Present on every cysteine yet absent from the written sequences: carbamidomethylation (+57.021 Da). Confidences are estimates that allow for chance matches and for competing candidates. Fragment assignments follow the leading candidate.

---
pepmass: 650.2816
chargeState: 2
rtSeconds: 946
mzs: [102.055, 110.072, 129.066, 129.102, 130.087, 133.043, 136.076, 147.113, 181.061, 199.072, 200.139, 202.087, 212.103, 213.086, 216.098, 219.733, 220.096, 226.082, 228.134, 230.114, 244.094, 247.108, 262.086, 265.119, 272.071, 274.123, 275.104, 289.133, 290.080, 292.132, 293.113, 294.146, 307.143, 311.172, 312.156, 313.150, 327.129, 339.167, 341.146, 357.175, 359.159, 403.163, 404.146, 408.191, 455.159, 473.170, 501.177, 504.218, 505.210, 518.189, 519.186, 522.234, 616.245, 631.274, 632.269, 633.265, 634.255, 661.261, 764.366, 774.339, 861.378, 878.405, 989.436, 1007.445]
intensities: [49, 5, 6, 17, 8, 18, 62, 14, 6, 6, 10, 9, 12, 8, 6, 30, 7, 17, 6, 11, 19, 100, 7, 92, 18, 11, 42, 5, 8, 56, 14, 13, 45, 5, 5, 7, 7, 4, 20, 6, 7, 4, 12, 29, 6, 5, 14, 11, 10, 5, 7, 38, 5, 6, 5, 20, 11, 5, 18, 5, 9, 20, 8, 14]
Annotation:
  147.113 y_1
  307.143 y_2
  408.191 y_3
  522.234 y_4
  764.366 y_6
  878.405 y_7
  1007.445 y_8
  293.113 b_2
  129.102 y_1-H2O
  130.087 y_1-NH3
  289.133 y_2-H2O
  505.210 y_4-NH3
  633.265 y_5-H2O
  634.255 y_5-NH3
  861.378 y_7-NH3
  989.436 y_8-H2O
  275.104 b_2-H2O
  404.146 b_3-H2O
  518.189 b_4-H2O
  631.274 b_5-H2O
  102.055 a_1
  265.119 a_2
  200.139 internal NI-CO
  216.098 internal NT
  226.082 internal EN-H2O
  228.134 internal NI
  244.094 internal EN
  262.086 internal TC
  339.167 internal ENI-H2O
  357.175 internal ENI
  133.043 imm C(cam)
  136.076 imm Y
Proposed peptide: EYENIENTCK
Confidence: 99%
Close rivals: -
Modifications: only the fixed ones
Chemical formula: C53H82N14O22S
Monoisotopic mass: 1298.5449 Da
Mass error: +2.9 ppm
Bonds covered: 7 of 9
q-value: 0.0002
Taxon: Plasmodium falciparum
Observed mass: 1298.549 Da

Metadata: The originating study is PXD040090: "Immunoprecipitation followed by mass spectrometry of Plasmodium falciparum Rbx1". Sample origin: Plasmodium falciparum 3D7. Interaction partners of the Plasmodium falciparum RING-box protein Rbx1 were identified by Myc-Trap immunoprecipitation from parasites episomally expressing myc-tagged PfRbx1. Wild type D10 parasites processed the same way served as the control, with three experiments each. Sample details: genotype: episomal PfRbx1-myc expression; treatment: Myc-Trap immunoprecipitation; extract: anti-Myc immunoprecipitate eluate. Digestion: trypsin. The peptide ions were fragmented by HCD; the mass spectrometer was Q Exactive HF.